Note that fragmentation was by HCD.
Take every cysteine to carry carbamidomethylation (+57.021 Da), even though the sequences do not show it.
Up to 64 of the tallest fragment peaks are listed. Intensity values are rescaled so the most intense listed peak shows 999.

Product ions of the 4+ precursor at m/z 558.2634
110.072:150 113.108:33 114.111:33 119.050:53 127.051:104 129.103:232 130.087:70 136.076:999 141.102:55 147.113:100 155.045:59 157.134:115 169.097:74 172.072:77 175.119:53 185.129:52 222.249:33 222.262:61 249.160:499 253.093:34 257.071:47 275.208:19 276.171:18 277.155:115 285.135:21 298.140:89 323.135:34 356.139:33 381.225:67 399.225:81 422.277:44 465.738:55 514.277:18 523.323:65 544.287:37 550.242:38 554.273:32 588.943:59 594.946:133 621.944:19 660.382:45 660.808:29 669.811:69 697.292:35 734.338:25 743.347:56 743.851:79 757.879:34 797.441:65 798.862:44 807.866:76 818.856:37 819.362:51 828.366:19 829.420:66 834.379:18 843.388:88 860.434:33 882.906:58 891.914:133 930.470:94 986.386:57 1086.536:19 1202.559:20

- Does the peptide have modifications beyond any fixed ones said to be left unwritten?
  No, none to report.

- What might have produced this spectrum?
  - YLGNPAEFHDSSDHHTFKK - almost certain

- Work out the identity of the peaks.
  y1 147.113; y2 275.208; y3 422.277; y4 523.323; y5 660.382; y6 797.441; y6++ 399.225; y9 1086.536; y11++ 669.811; y12++ 743.347; y13++ 807.866; y14++ 843.388; y15++ 891.914; y15+++ 594.946; b2 277.155; y1-H2O 129.103; y1-NH3 130.087; y11-H2O++ 660.808; y12-H2O++ 734.338; y13-H2O++ 798.862; y14-H2O++ 834.379; y15-H2O++ 882.906; a2 249.160; int. PA-CO 141.102; int. PA 169.097; int. GN 172.072; int. HD 253.093; int. FK 276.171; int. FH 285.135; int. PAE 298.140; int. HTFK 514.277; int. PAEFHD 697.292; Imm-H 110.072; Imm-Y 136.076; y12++ isotope 743.851

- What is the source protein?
  Reticulocalbin-1 (RCN1, Q15293), residues 148 to 166.